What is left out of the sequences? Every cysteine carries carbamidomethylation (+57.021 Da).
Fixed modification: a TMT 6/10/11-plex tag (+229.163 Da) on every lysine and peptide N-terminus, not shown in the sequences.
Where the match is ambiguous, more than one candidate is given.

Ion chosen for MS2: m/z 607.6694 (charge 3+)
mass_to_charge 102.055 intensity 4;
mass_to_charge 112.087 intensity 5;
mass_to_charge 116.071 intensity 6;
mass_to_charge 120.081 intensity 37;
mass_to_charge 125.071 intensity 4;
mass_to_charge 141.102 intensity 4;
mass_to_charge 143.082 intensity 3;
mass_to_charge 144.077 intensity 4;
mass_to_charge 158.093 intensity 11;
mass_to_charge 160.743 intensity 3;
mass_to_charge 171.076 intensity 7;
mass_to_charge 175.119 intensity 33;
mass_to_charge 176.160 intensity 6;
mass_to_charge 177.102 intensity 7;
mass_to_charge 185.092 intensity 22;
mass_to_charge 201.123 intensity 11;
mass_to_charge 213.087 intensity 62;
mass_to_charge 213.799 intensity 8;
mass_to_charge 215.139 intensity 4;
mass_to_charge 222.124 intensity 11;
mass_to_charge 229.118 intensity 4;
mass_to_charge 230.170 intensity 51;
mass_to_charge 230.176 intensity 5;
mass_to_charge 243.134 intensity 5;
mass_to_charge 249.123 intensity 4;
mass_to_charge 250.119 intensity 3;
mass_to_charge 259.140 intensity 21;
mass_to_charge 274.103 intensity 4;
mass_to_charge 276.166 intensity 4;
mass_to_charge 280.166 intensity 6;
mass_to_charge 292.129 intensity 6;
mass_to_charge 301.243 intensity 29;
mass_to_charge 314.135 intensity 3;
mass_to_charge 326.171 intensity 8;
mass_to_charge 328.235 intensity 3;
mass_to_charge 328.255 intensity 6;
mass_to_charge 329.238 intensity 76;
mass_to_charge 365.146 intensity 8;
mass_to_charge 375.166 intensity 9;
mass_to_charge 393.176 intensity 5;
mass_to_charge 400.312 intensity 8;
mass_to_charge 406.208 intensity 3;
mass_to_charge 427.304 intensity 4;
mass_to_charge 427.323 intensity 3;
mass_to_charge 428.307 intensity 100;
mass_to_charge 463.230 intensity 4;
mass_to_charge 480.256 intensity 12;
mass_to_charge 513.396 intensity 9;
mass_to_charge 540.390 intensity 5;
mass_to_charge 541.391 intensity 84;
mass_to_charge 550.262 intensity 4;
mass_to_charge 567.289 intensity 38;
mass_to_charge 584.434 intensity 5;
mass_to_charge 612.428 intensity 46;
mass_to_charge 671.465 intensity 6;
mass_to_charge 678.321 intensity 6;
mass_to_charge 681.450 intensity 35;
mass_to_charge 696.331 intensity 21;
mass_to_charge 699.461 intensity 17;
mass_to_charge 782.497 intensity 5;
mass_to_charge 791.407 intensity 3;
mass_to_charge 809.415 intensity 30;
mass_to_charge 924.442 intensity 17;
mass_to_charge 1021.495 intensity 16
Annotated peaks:
175.119,y1
276.166,y2
480.256,y4
567.289,y5
696.331,y6
809.415,y7
924.442,y8
1021.495,y9
329.238,b1
428.307,b2
541.391,b3
612.428,b4
699.461,b5
158.093,y1-NH3
259.140,y2-NH3
406.208,y3-NH3
463.230,y4-NH3
550.262,y5-NH3
678.321,y6-H2O
791.407,y7-H2O
681.450,b5-H2O
782.497,b6-H2O
301.243,a1
400.312,a2
513.396,a3
584.434,a4
671.465,a5
185.092,internal PD-CO
201.123,internal DL-CO
213.087,internal PD
215.139,internal LE-CO
229.118,internal DL
243.134,internal LE
249.123,internal FT
274.103,internal ESG
292.129,internal SGF
314.135,internal TPD
326.171,internal PDL
393.176,internal SGFT
102.055,Imm-E
112.087,Imm-R-NH3
120.081,Imm-F
230.170,cleaved tag
Call: VVLASTPDLESGFTR (0.99)
Formula: C78[13C]4H134N19[15N]O26
Calculated mass: 1819.9883 Da
Intensity explained: 88%
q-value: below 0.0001
Source protein: Probable cleavage and polyadenylation specificity factor subunit 2 (Cpsf100, Q9V3D6)
Residues: 326-340
Organism: Drosophila melanogaster
Measured neutral mass: 1819.986 Da
Order taken from the database: G12-F13

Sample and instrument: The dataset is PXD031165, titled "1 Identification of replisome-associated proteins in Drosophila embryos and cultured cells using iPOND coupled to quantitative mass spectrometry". Source organism: Drosophila melanogaster. EdU pulse (about 10 min) or thymidine chase (30 min), formaldehyde fixation, click biotinylation, streptavidin capture; trypsin digestion, TMT10plex labelling, MudPIT LC-MS/MS on Exploris 480 (embryos) or Q Exactive HF (S2 cells), Proteome Discoverer search results. Recorded for this sample: material: whole embryos; time: 3-5 h after egg laying (post-MZT); extract: iPOND streptavidin pull-down of EdU-labelled nascent chromatin; multiplexed conditions: EdU pulse and thymidine chase replicates. The protease used was trypsin. For these spectra the fragmentation method was HCD.